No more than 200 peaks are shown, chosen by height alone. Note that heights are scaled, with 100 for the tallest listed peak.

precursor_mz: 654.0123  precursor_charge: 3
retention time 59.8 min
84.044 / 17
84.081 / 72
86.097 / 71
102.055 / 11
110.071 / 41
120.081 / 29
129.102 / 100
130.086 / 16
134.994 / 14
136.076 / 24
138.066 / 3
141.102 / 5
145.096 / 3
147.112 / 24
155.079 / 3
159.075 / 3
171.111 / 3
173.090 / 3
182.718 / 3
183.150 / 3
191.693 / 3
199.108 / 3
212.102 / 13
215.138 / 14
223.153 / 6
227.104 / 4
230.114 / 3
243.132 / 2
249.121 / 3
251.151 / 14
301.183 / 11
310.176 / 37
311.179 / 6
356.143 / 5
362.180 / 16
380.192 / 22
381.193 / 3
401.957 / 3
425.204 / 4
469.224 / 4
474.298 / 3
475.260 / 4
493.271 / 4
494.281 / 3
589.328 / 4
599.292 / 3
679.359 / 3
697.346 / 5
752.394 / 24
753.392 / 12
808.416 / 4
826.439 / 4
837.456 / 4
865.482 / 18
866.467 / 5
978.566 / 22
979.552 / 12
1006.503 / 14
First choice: EIHLWFKPEELIDYK
Confidence: 99%
Elemental formula: C95H138N20O25 | Matched intensity: 74% | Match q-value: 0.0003 | Precursor neutral mass: 1959.015 Da
Peak labels: imm(E-H2O) 84.044, imm(K-NH3) 84.081, imm(L/I) 86.097, a1 102.055, imm(H) 110.071, imm(F) 120.081, y1-H2O 129.102, y1-NH3 130.086, imm(Y) 136.076, y1 147.112, internal PE-CO 199.108, a2 215.138, internal IH-CO 223.153, internal PE 227.104, b2 243.132, internal IH 251.151, y2 310.176, y2 13C 311.179, internal PEE 356.143, b3-H2O 362.180, b3 380.192, b3 13C 381.193, y3 425.204, b4-H2O 475.260, b4 493.271, b5 679.359, b6-H2O 808.416, b6 826.439, y8 1006.503

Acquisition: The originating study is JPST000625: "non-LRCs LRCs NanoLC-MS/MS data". The material is from Mus musculus. Sample details: material: neural progenitor cells (CD133+CD24–), lateral ganglionic eminence; genotype: Tet-on H2B-GFP transgenic; treatment: doxycycline pulse at E9.5; time: embryonic day 17.5. Digested with trypsin. Mass spectrometer used: Q Exactive.